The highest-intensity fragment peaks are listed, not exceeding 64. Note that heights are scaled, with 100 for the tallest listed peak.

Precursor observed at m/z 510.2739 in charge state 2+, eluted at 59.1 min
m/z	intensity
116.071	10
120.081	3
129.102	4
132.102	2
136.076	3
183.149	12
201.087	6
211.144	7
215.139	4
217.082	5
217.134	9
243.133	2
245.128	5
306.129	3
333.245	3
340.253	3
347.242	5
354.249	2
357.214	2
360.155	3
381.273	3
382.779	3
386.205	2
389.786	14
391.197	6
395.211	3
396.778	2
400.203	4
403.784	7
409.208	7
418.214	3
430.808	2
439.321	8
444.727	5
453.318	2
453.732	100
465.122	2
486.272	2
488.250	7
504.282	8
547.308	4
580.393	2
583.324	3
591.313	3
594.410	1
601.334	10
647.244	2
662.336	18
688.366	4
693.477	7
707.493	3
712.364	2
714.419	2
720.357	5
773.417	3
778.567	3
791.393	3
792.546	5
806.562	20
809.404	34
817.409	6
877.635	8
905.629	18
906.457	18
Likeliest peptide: LPFDKISEA [99%]
PTMs: none | Molecular formula: C47H74N10O15 | Backbone bonds with an ion: 6 of 8 | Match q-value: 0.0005 | Species: Homo sapiens | Observed mass: 1018.533 Da | Residues the ladder does not order: S7-A9
Peak identities: 120.08 imm. F | 183.15 a2 | 201.09 y2-H2O | 211.14 b2 | 217.08 int(SE) | 217.13 int(PF-CO) | 245.13 int(PF) | 306.13 y3 | 357.21 int(DKI) | 360.16 int(PFD) | 391.20 int(FDK) | 444.73 y8-H2O(2+) | 453.73 y8(2+) | 488.25 int(PFDK) | 504.28 int(FDKI) | 547.31 y5 | 583.32 b5-H2O | 601.33 b5 | 662.34 y6 | 688.37 int(PFDKIS) | 714.42 b6 | 791.39 y7-H2O | 809.40 y7 | 906.46 y8

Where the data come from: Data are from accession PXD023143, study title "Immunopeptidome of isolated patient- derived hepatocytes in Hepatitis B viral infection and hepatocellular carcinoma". The sample originates from Homo sapiens. Sample details: extract: HLA-I bound peptides (immunoprecipitation). The workflow contained no protease digestion step. The peptide ions were fragmented by HCD; the mass spectrometer was Orbitrap Fusion Lumos.